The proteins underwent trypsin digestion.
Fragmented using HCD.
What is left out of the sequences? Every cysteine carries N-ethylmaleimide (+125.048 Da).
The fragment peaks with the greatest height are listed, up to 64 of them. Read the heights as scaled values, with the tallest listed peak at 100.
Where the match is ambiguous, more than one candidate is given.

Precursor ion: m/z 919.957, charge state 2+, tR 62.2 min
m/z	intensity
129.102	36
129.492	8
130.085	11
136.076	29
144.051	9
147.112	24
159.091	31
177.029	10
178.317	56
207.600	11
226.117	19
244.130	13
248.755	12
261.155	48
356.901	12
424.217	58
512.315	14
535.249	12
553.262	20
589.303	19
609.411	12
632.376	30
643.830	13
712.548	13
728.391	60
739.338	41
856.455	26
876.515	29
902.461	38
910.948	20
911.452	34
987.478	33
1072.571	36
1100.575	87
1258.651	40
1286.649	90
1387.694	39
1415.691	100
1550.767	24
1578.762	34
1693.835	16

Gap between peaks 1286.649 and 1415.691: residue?
It works out to 129.042, which fits glutamate (E) (residue mass 129.043).

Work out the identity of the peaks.
129.10 y1-H2O | 130.09 y1-NH3 | 136.08 Y immonium | 147.11 y1 | 159.09 W immonium | 244.13 y2-NH3 | 261.16 y2 | 424.22 y3 | 512.32 b4 | 535.25 y4-H2O | 553.26 y4 | 643.83 b10 2+ | 728.39 b6 | 739.34 y5 | 856.46 b7 | 910.95 parent-H2O 2+ | 911.45 parent-NH3 2+ | 987.48 b8 | 1072.57 a9 | 1100.58 b9 | 1258.65 a10 | 1286.65 b10 | 1387.69 a11 | 1415.69 b11 | 1550.77 a12 | 1578.76 b12

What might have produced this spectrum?
LREITDQMLWEYNK (almost certain, 99%)

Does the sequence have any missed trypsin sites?
1 found, after R2.

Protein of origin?
Phosphotransferase (Rt10032_c09g3772, A0A511KIM7, Rhodotorula toruloides), residues 37 to 50 (not unique: other genes encoding it, 2).

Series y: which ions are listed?
y1, y2, y3, y4 and y5.

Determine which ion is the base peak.
The annotation at m/z 1415.691 is b11, which stands for the first 11 residues (LREITDQMLWE), charge 1+.